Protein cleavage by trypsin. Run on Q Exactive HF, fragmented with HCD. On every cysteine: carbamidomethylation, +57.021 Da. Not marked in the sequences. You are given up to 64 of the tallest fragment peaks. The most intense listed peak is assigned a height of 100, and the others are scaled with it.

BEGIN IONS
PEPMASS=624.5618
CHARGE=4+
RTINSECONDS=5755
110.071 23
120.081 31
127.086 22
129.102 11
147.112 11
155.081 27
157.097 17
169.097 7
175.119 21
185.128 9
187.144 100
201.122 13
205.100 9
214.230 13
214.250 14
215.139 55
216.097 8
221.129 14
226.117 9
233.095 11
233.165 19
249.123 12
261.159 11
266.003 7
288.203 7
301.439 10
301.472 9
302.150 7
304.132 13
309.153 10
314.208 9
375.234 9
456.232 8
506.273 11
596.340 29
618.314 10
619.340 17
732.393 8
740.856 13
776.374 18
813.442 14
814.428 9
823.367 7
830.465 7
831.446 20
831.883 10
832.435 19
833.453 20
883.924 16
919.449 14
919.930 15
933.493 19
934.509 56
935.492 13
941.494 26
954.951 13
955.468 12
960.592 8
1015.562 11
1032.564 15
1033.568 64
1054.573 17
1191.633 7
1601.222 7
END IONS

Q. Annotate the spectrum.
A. imm H (110.071) | imm F (120.081) | a2 (127.086) | b2 (155.081) | y1 (175.119) | b3 (226.117) | b4-H2O (309.153) | y3 (375.234) | y4 (506.273) | y12^2+ (740.856) | y13^2+ (776.374) | y7 (813.442) | y14-NH3^2+ (831.883) | y15^2+ (883.924) | y16^2+ (919.449) | y8 (941.494) | y17^2+ (954.951) | y9 (1054.573) | y10 (1191.633)

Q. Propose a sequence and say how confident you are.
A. GPATFLAASQACEHLQGHLMTVR
P(correct): 99%
Alternative assignments: none found
Probably co-isolated: TIVTTLQDSIR/2 at m/z 623.86, with b2 (215.139) | y2 (288.203) | b3 (314.208) | y5 (618.314) | y8 (933.493) | y9 (1032.564)